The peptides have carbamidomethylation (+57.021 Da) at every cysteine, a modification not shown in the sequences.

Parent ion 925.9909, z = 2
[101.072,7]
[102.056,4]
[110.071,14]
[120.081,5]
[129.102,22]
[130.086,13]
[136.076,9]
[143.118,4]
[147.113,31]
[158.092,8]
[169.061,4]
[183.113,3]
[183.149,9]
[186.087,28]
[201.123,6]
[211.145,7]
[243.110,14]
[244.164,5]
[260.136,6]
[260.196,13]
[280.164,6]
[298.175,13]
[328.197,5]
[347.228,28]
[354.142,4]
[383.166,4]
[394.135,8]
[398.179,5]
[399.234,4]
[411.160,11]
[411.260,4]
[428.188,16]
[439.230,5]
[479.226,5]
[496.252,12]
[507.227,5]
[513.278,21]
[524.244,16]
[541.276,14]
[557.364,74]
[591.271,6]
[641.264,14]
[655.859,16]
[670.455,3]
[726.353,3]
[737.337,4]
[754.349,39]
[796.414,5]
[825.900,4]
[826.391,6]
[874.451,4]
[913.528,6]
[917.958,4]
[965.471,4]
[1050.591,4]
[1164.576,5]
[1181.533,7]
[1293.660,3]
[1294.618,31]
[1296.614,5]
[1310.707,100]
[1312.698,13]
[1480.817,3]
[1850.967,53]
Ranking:
1) NAGQGIPYHNEIPISLK [0.99]
Modifications: none
Monoisotopic mass: 1849.9686 Da
Precursor error: -0.8 ppm
Explained intensity: 84%
Backbone bonds with an ion: 12 of 16
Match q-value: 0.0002
Protein match: Spectrin beta chain (sptbn1, A0AB13A3L2)
Protein positions: 2146-2162
Neutral mass: 1849.967 Da
Order not fixed by the main ion series: N1-A2, P7-Y8, N10-E11, P13-I14
What each peak is:
- y11, 1310.707
- y5, 557.364
- prec, 1850.967
- internal-PYHNEI, 754.349
- b12, 1294.618
- y1, 147.113
- y3, 347.228
- b2, 186.087
- y1-H2O, 129.102
- a6, 513.278
- y11^2, 655.859
- b5, 428.188
- b6-NH3, 524.244
- b3, 243.110
- b6, 541.276
- Imm-H, 110.071
- internal-PYHNE, 641.264
- y2, 260.196
- internal-PIS, 298.175
- y1-NH3, 130.086
- b5-NH3, 411.160
- internal-IP-CO, 183.149
- Imm-Y, 136.076
- a2, 158.092
- internal-IP, 211.145
- b11, 1181.533
- Imm-Q, 101.072
- y8, 913.528
- internal-PIS-H2O, 280.164
- internal-IS, 201.123
- b11^2, 591.271
- internal-PYH, 398.179
- internal-IPIS, 411.260
- b4-NH3, 354.142
- b2-NH3, 169.061
- y9, 1050.591
- Imm-E, 102.056
- internal-IS-H2O, 183.113
- y6, 670.455
- y13, 1480.817

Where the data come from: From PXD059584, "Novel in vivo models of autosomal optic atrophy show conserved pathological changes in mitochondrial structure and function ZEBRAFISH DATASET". Organism: Danio rerio. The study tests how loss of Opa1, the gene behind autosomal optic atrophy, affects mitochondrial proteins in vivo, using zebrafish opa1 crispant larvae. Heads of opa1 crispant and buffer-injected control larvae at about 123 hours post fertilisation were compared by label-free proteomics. Conditions of this sample: material: larval heads. The peptides come from proteins digested with trypsin. Run on Q Exactive. These are deconvoluted peaks, so an ion of higher charge, the precursor included, can appear at its 1+ m/z.